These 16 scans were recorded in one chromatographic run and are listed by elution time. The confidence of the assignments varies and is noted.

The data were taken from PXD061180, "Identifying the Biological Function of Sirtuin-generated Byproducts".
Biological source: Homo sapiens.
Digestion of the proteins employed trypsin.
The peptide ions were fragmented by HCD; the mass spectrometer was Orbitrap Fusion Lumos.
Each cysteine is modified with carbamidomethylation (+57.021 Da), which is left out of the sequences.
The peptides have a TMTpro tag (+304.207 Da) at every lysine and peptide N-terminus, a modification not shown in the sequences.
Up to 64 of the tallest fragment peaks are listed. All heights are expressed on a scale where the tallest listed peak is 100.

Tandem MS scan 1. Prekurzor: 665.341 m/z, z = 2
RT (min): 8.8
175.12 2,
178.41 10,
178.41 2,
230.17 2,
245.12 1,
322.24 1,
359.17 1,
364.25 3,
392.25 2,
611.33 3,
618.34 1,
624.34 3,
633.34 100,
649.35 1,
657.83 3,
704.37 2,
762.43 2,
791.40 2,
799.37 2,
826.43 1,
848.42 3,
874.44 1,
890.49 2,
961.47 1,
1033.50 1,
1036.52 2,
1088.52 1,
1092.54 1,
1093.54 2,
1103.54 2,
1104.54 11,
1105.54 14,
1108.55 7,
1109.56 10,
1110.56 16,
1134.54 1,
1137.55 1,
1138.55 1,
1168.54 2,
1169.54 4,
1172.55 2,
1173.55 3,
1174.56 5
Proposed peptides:
  SM[Oxidation]SSLQNSR, 90%
Elemental formula: C46[13C]7H93N15[15N]2O20S | Calculated mass: 1328.6679 Da
Matched peaks:
parent-CH4SO^2: 633.34
a1: 364.25
y1: 175.12
y6: 704.37
y7: 791.40
b6-CH4SO: 890.49
b1: 392.25
b5-CH4SO: 762.43
y3-NH3: 359.17
y8-CH4SO: 874.44
b8-H2O M+1: 1138.55
y2-NH3: 245.12
b4-CH4SO: 649.35
b5: 826.43
b8-H2O: 1137.55

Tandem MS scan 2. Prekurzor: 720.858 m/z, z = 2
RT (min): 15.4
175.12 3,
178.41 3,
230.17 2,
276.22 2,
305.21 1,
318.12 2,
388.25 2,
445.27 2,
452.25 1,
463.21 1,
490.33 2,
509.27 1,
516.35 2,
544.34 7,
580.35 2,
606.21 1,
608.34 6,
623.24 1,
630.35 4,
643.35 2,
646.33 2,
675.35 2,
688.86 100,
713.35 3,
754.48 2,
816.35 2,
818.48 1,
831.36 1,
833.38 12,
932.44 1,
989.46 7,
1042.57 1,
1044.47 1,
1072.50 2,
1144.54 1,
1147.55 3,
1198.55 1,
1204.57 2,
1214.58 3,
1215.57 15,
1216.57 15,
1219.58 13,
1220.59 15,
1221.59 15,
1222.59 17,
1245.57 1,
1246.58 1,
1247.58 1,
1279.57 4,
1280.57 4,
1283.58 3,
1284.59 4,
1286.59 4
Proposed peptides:
  M[Oxidation]GVPICGACR, 90%
Elemental formula: C52[13C]7H102N16[15N]2O17S3 | Calculated mass: 1439.7008 Da
Matched peaks:
parent-CH4SO^2: 688.86
y7: 833.38
y9: 989.46
b3-CH4SO: 544.34
b3: 608.34
y1: 175.12
y7-NH3: 816.35
a3: 580.35
y2-NH3: 318.12
b5-CH4SO: 754.48
b2-CH4SO: 445.27
y5: 623.24
y5-NH3: 606.21
b2: 509.27
y8: 932.44
y4: 463.21
whole tag: 305.21
b1: 452.25
b8-CH4SO: 1042.57
b5: 818.48

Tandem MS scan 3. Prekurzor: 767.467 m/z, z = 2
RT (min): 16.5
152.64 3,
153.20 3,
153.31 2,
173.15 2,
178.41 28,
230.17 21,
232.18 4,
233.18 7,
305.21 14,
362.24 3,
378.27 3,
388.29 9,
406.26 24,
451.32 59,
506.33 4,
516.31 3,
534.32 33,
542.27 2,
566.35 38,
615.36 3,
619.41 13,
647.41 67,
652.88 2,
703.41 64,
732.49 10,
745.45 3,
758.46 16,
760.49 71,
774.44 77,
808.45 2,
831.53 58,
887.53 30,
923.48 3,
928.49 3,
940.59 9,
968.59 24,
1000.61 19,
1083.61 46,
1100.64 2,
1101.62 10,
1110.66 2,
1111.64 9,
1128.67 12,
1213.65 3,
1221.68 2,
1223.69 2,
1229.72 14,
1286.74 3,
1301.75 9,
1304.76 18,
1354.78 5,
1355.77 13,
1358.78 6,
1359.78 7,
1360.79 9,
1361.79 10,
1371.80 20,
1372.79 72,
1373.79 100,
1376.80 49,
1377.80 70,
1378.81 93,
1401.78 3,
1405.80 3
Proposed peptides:
  TQLIAHDK, 99%
Elemental formula: C56[13C]14H118N14[15N]4O19 | Calculated mass: 1532.9172 Da
Matched peaks:
y4: 774.44
b4: 760.49
b3: 647.41
y3: 703.41
y1: 451.32
b5: 831.53
b7: 1083.61
y2: 566.35
b2: 534.32
y5: 887.53
b1: 406.26
b6: 968.59
y6: 1000.61
parent-H2O^2: 758.46
whole tag: 305.21
a3: 619.41
y7: 1128.67
a4: 732.49
a6: 940.59
y7-NH3: 1111.64
a2: 506.33
b2-H2O: 516.31
a1: 378.27
y7-H2O: 1110.66

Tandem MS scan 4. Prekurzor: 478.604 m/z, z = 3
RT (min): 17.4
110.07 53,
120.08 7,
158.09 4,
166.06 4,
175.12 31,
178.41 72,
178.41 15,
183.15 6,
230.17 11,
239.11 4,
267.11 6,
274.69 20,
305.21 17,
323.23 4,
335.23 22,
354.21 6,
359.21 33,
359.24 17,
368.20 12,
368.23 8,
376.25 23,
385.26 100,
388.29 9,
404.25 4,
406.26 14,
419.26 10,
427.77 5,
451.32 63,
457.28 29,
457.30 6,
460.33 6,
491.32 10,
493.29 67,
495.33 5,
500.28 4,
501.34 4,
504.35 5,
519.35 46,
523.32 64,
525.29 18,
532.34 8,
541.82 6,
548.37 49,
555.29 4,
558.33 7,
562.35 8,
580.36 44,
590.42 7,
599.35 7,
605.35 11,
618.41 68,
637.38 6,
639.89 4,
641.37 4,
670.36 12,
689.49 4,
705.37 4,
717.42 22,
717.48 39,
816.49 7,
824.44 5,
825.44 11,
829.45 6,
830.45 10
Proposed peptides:
  AFM[Oxidation]ESPK, 45%
Matched peaks:
b2: 523.32
y1: 451.32
y2: 548.37
b1: 376.25
y2^2: 274.69
whole tag: 305.21
b3: 670.36
Imm-F: 120.08
a2: 495.33

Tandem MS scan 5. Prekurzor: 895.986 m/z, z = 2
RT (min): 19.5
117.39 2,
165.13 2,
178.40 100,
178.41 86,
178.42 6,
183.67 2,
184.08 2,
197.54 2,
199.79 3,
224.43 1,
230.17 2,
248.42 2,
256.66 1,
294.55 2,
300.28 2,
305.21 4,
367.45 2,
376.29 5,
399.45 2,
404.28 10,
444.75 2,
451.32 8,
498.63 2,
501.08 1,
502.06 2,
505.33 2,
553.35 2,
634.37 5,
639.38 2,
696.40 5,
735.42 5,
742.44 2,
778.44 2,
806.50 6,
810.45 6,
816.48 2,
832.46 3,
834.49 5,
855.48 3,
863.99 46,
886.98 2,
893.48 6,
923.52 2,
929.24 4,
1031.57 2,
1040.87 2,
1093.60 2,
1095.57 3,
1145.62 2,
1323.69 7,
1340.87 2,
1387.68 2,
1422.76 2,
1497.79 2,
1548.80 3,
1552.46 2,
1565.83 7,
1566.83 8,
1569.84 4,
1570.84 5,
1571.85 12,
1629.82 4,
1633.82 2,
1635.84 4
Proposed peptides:
  VTETVM[Oxidation]NGGMK, 90%
Elemental formula: C63[13C]14H133N15[15N]4O24S2 | Calculated mass: 1789.9563 Da
Matched peaks:
parent-CH4SO^2: 863.99
b1: 404.28
y1: 451.32
y10-CH4SO: 1323.69
a5: 806.50
y6-CH4SO: 893.48
y5: 810.45
a1: 376.29
b5: 834.49
b3: 634.37
y4: 696.40
b4: 735.42
whole tag: 305.21
b7: 1095.57
y10: 1387.68
b5-H2O: 816.48
y8-CH4SO: 1093.60
y3: 639.38
parent-H2O^2: 886.98
b7-CH4SO: 1031.57
b9-CH4SO: 1145.62
b2: 505.33

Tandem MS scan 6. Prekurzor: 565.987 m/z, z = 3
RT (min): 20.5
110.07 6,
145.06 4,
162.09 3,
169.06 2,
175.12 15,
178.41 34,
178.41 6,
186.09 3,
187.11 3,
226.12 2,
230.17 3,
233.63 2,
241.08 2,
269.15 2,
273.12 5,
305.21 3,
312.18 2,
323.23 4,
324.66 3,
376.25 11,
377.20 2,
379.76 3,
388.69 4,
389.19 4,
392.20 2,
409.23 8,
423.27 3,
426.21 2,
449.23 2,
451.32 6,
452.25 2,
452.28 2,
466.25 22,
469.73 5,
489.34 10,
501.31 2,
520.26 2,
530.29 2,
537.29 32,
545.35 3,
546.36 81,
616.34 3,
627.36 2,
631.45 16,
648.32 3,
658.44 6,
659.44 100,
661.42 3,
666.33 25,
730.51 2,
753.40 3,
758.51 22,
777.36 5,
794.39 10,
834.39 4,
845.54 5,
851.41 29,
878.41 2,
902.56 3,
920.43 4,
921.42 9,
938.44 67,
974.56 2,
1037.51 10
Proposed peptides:
  ALGLVSGQEAGPHR, 99%
Elemental formula: C67[13C]7H123N21[15N]2O22 | Calculated mass: 1694.9389 Da
Matched peaks:
b4: 659.44
b3: 546.36
y9: 938.44
y5: 537.29
y8: 851.41
y6: 666.33
b5: 758.51
y4: 466.25
a4: 631.45
y1: 175.12
b1: 376.25
y7: 794.39
y10: 1037.51
b2: 489.34
y9-NH3: 921.42
y3: 409.23
Imm-H: 110.07
y9^2: 469.73
b6: 845.54
int. SGQ: 273.12
y7-NH3: 777.36
y8-NH3: 834.39
y9-H2O: 920.43
y7-NH3^2: 389.19
y7-H2O^2: 388.69
int. SG: 145.06
b7: 902.56
int. VS: 187.11
y6-H2O^2: 324.66
int. GQ: 186.09
whole tag: 305.21
y6-H2O: 648.32
y8^2: 426.21
y3-NH3: 392.20
a5: 730.51
y5-NH3: 520.26
y4-NH3: 449.23
y4^2: 233.63
y5^2: 269.15
y2: 312.18
int. AGP: 226.12

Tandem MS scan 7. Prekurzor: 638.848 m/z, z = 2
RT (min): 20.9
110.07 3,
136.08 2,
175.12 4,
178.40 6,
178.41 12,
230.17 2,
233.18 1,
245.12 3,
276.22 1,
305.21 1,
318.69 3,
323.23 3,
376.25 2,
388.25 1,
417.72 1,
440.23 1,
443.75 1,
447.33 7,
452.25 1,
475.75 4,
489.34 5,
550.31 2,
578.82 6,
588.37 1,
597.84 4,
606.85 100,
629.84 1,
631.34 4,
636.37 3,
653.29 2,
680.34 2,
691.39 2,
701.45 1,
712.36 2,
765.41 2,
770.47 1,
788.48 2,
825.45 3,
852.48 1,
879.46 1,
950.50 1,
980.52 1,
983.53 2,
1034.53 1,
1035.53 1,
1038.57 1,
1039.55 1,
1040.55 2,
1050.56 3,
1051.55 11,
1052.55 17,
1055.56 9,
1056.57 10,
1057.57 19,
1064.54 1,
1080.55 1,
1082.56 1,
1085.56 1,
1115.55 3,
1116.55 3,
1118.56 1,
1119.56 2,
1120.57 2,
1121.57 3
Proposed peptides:
  M[Oxidation]ISLSYSR, 90%
Elemental formula: C49[13C]7H94N12[15N]2O17S | Calculated mass: 1275.6818 Da
Matched peaks:
parent-CH4SO^2: 606.85
y1: 175.12
y2-NH3: 245.12
y7: 825.45
Imm-Y: 136.08
y6: 712.36
b5-CH4SO: 788.48
whole tag: 305.21
b1: 452.25
b5: 852.48
b3-CH4SO: 588.37
parent-H2O^2: 629.84
b4-CH4SO: 701.45

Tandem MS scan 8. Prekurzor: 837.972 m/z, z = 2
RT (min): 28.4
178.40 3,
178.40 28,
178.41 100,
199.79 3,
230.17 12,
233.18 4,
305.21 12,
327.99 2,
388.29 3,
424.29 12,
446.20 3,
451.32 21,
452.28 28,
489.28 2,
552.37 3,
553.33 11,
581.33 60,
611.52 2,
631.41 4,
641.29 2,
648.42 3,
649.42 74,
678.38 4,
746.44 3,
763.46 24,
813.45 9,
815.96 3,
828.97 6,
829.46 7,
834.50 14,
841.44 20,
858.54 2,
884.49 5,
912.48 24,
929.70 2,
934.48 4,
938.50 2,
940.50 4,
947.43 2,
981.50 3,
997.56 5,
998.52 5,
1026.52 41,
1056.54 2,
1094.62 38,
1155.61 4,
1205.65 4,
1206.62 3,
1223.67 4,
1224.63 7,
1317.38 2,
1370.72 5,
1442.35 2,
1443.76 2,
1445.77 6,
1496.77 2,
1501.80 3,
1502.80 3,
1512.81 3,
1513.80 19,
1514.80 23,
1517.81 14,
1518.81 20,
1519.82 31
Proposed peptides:
  FEPYANPTK, 99%
Elemental formula: C66[13C]14H121N13[15N]4O21 | Calculated mass: 1673.9274 Da
Matched peaks:
y3: 649.42
b2: 581.33
b6: 1026.52
y7: 1094.62
b1: 452.28
b5: 912.48
y4: 763.46
y1: 451.32
b4: 841.44
y5: 834.50
whole tag: 305.21
a1: 424.29
a2: 553.33
a4: 813.45
parent-NH3^2: 829.46
b8: 1224.63
parent-H2O^2: 828.97
a6: 998.52
y6: 997.56
a5: 884.49
y8-H2O: 1205.65
b3: 678.38
y8: 1223.67
y3-H2O: 631.41
int. PYAN: 446.20
y2: 552.37
y4-NH3: 746.44
b8-H2O: 1206.62

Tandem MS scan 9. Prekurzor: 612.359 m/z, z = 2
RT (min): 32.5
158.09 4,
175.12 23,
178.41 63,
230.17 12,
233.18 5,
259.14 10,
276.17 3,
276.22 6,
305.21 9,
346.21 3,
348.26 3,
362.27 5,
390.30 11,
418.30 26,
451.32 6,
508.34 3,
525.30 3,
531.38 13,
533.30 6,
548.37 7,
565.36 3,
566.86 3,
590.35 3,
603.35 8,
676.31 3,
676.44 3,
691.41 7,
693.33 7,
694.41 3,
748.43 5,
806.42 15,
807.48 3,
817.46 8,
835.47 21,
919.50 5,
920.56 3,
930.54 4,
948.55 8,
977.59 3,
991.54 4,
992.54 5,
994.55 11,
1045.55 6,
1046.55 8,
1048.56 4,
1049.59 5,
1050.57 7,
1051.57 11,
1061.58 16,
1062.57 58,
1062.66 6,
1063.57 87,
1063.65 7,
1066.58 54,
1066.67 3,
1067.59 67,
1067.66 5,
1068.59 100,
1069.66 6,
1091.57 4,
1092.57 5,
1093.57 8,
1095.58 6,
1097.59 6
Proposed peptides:
  LLCGSLTR, 99%
Elemental formula: C46[13C]7H95N13[15N]2O15S | Calculated mass: 1222.7028 Da
Matched peaks:
b1: 418.30
y1: 175.12
b5: 835.47
y7: 806.42
b2: 531.38
a1: 390.30
y2-NH3: 259.14
whole tag: 305.21
b5-H2O: 817.46
b6: 948.55
parent-H2O^2: 603.35
y6: 693.33
b3: 691.41
y5: 533.30
b4: 748.43
y1-NH3: 158.09
b6-H2O: 930.54
y2: 276.17
y6-NH3: 676.31

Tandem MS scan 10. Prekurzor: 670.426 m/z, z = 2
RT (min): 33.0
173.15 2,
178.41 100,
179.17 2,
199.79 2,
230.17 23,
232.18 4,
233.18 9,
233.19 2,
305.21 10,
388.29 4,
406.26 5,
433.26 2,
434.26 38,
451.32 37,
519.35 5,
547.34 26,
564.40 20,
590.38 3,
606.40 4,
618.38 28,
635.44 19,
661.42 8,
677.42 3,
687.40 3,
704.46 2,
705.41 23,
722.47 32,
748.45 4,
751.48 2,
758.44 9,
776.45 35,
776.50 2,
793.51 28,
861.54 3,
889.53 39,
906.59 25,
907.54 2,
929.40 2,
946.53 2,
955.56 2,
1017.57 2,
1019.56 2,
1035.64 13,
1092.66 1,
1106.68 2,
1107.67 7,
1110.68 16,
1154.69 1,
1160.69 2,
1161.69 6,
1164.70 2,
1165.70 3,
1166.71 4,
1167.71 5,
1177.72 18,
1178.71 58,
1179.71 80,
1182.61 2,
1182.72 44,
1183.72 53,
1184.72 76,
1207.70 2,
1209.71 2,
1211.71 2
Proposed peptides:
  ELASALK, 90%
  ELASAIK, 10%
Leucine and isoleucine cannot be told apart here.
Elemental formula: C48[13C]14H108N10[15N]4O17 | Calculated mass: 1338.8368 Da
Matched peaks (best match):
b6: 889.53
b1: 434.26
y1: 451.32
b5: 776.45
y4: 722.47
b3: 618.38
y5: 793.51
b2: 547.34
y6: 906.59
b4: 705.41
y2: 564.40
y3: 635.44
whole tag: 305.21
b5-H2O: 758.44
parent-H2O^2: 661.42
a1: 406.26
a2: 519.35
a5: 748.45
a6: 861.54
a3: 590.38
b4-H2O: 687.40
a4: 677.42
y4-H2O: 704.46

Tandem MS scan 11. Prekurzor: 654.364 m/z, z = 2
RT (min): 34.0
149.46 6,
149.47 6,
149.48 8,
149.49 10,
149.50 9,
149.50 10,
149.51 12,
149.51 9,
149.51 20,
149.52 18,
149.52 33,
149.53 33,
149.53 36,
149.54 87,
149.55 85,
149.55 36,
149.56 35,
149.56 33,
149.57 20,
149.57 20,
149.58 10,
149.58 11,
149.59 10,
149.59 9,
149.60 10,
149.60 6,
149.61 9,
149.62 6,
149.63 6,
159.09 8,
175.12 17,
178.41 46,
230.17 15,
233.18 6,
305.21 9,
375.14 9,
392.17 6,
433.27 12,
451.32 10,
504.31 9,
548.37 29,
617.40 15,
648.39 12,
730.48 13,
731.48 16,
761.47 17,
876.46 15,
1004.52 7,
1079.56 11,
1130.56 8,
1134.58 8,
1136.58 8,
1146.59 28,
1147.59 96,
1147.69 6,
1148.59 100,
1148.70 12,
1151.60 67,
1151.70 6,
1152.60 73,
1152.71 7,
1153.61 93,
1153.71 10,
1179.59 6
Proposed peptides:
  QALLWGCR, 90%
Elemental formula: C52[13C]7H95N15[15N]2O14S | Calculated mass: 1306.7141 Da
Matched peaks:
y1: 175.12
b3: 617.40
b4: 730.48
b1: 433.27
b2: 504.31
whole tag: 305.21
y3-NH3: 375.14
Imm-W: 159.09
y3: 392.17

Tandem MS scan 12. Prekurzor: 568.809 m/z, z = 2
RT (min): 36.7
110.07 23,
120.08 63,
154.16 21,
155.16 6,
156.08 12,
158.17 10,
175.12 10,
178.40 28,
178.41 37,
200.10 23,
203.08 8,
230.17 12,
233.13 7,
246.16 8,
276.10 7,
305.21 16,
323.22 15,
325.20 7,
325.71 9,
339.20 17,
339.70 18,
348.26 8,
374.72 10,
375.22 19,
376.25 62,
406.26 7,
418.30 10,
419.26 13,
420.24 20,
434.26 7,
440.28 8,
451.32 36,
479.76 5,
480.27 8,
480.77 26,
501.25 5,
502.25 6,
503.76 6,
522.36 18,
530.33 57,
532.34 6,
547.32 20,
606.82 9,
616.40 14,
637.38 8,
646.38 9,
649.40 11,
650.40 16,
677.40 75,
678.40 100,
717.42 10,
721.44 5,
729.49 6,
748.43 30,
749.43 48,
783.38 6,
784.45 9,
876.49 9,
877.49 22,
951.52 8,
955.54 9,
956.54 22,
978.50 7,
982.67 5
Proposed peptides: no peptide assigned

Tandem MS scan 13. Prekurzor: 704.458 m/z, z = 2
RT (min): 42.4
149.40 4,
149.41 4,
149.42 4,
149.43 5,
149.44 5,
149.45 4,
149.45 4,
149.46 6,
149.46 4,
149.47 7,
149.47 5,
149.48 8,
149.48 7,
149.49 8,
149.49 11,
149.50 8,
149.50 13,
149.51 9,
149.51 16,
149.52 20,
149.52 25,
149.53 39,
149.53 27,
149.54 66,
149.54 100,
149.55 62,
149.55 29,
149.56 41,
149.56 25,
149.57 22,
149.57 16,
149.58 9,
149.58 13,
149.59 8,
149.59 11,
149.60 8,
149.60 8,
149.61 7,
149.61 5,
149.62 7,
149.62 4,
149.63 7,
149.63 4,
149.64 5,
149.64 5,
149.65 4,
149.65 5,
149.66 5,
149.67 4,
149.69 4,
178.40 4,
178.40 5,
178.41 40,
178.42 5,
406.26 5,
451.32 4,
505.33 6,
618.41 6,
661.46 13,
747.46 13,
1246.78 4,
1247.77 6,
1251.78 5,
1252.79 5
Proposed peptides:
  TVIEPLK, 90%
Elemental formula: C53[13C]14H116N10[15N]4O17 | Calculated mass: 1406.8994 Da
Matched peaks:
b4: 747.46
y3: 661.46
b3: 618.41
b2: 505.33
b1: 406.26
y1: 451.32

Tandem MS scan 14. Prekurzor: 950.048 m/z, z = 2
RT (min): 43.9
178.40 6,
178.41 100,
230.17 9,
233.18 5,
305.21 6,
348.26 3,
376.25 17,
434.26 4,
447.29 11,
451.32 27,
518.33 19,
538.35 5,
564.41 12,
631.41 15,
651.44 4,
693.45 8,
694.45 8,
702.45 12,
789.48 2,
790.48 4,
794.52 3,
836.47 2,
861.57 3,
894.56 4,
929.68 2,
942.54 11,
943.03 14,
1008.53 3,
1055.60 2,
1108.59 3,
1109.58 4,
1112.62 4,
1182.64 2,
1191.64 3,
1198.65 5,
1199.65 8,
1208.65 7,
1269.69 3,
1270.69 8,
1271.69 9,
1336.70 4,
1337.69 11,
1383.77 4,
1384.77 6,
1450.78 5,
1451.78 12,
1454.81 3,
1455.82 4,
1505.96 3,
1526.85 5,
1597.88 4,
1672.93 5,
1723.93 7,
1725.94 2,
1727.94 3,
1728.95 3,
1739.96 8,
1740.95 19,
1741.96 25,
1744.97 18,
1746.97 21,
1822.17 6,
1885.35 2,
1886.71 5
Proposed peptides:
  AAALASGCTVEIK, 99%
Elemental formula: C70[13C]14H145N17[15N]4O25S | Calculated mass: 1898.0792 Da
Matched peaks:
y1: 451.32
b3: 518.33
b1: 376.25
b4: 631.41
y2: 564.41
b5: 702.45
b2: 447.29
y3: 693.45
whole tag: 305.21
a1: 348.26
b6: 789.48

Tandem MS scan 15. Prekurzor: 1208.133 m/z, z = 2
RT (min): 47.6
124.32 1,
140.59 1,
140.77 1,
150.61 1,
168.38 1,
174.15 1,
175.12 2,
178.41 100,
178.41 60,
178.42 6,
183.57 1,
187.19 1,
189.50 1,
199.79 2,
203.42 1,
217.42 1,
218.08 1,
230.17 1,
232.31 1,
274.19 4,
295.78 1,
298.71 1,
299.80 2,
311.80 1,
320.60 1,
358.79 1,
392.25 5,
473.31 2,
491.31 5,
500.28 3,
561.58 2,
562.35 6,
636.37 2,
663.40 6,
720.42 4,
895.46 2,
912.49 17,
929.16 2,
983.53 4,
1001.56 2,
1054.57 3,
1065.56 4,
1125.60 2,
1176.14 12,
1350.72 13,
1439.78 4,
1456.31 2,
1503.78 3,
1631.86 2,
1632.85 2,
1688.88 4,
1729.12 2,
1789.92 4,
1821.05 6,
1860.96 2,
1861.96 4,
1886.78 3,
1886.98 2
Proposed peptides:
  SVATGPM[Oxidation]TPQAAAPPAFPEVR, 99%
Elemental formula: C101[13C]7H172N26[15N]2O32S | Calculated mass: 2414.2589 Da
Matched peaks:
y8: 912.49
y13: 1350.72
parent-CH4SO^2: 1176.14
b4: 663.40
b3: 562.35
b2: 491.31
b1: 392.25
y9: 983.53
b8: 1065.56
y2: 274.19
y17-CH4SO: 1688.88
y18-CH4SO: 1789.92
y19-CH4SO M+1: 1861.96
b13-CH4SO: 1439.78
b5: 720.42
y10: 1054.57
b13: 1503.78
y4: 500.28
b8-CH4SO: 1001.56
y16-CH4SO M+1: 1632.85
y11: 1125.60
y19-CH4SO: 1860.96
y16-CH4SO: 1631.86
y8-NH3: 895.46
b2-H2O: 473.31
y1: 175.12

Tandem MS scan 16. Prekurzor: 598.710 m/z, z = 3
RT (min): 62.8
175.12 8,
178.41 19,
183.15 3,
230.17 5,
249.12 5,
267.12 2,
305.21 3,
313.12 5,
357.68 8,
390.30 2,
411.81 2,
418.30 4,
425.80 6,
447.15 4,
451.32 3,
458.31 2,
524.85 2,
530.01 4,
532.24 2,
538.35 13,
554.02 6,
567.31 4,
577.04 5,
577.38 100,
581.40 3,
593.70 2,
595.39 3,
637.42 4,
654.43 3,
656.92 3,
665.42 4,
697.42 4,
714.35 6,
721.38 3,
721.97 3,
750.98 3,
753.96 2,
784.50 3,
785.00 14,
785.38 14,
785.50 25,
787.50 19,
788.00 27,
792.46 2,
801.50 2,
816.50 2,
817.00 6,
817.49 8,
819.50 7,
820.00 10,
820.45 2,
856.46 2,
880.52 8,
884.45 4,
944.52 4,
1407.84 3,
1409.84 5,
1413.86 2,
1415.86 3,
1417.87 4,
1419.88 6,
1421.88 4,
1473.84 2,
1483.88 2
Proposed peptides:
  LKPELM[Oxidation]GLIR, 90%
Elemental formula: C69[13C]14H146N16[15N]4O20S | Calculated mass: 1793.1094 Da
Matched peaks:
parent-CH4SO^3: 577.38
y8-CH4SO: 880.52
y1: 175.12
b2^2: 425.80
b1: 418.30
b7^2: 697.42
y8: 944.52
y6-CH4SO: 654.43
whole tag: 305.21
b5^2: 595.39
b8^2: 753.96
b9-H2O^2: 801.50
y4: 458.31
a1: 390.30